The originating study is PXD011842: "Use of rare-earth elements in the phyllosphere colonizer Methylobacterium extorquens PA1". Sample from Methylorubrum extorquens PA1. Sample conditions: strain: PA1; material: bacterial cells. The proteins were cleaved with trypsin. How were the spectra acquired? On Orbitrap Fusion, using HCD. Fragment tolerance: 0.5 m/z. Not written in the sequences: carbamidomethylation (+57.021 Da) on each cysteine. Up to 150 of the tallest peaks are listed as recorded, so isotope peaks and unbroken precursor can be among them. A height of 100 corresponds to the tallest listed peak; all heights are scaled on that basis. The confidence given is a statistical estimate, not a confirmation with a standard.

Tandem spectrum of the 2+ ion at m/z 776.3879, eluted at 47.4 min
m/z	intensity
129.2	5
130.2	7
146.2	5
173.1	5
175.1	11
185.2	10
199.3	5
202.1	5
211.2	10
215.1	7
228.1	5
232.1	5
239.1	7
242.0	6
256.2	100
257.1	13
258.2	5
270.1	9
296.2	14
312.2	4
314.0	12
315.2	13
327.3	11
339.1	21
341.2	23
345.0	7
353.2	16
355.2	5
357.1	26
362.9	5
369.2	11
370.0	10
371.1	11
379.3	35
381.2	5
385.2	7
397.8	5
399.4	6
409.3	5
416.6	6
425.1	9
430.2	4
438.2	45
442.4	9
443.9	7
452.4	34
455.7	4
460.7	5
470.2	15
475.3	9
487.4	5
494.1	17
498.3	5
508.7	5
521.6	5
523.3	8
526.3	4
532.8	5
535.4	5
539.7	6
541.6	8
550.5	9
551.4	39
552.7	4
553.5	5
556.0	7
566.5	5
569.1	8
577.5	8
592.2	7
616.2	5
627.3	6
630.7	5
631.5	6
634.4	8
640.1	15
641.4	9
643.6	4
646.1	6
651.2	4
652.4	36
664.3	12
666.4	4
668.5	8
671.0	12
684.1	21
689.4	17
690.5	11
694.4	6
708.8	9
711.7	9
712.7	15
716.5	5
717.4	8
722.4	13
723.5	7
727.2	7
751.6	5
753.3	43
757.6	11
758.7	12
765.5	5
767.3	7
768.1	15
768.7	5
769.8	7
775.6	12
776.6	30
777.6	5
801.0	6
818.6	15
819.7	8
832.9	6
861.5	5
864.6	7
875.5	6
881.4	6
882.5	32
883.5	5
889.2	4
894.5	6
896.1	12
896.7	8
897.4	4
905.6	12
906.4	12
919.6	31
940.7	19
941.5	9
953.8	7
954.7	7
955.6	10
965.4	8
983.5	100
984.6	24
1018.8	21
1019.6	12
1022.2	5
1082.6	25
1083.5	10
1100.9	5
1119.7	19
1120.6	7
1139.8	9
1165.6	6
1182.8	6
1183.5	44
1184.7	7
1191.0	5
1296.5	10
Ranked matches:
1. VGVITVTETTGN[Deamidated]GM[Oxidation]R (prob. 98%)
Theoretical neutral mass: 1550.7610 Da
Precursor error: +0.1 ppm
Matched intensity: 34%
Bond coverage: 10 of 14
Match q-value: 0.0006
Species: Methylorubrum extorquens
Measured neutral mass: 1550.761 Da
Order not fixed by the main ion series: V1-V3, G11-N12, G13-M14
What each peak is: b3 at 256.2 | y9 at 983.5 | y11 at 1183.5 | y7 at 753.3 | y5 at 551.4 | y6 at 652.4 | y3 at 379.3 | b5-H2O at 452.4 | y8 at 882.5 | y10 at 1082.6 | y9 isotope at 984.6 | b5 at 470.2 | b4 at 369.2 | y1 at 175.1 | y12 at 1296.5 | y10 isotope at 1083.5 | y9-H2O at 965.4 | y11 isotope at 1184.7 | y11-H2O at 1165.6 | y8 isotope at 883.5 | a2 at 129.2